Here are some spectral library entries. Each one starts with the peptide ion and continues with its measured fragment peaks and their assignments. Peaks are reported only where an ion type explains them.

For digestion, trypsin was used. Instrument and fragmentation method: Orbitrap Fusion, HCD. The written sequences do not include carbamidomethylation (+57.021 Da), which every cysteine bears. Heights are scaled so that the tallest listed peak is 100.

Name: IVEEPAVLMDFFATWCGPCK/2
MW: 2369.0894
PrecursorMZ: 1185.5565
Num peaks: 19
159.09 29 imm(W)
185.16 97 a2
213.16 89 b2
268.16 100 internal PAV
342.20 50 b3
381.25 31 internal PAVL
461.22 60 y4
621.25 56 y5
639.33 27 b6
807.32 34 y6
908.37 35 y7
979.41 45 y8
982.53 22 b9
1126.48 52 y9
1388.56 35 y11
1519.61 31 y12
1632.70 40 y13
1633.69 52 y13+i
1899.84 24 y16
Assignment confidence: 0.99

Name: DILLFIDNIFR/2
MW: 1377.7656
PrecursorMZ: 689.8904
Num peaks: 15
120.08 88 imm(F)
175.12 35 y1
201.12 100 a2
211.11 12 b2-H2O
229.12 72 b2
324.19 18 b3-H2O
342.20 36 b3
376.18 32 internal FID
489.27 12 internal LFID
549.31 21 y4
664.34 21 y5
777.42 33 y6
924.49 58 y7
1037.57 29 y8
1150.65 15 y9
Assignment confidence: 0.99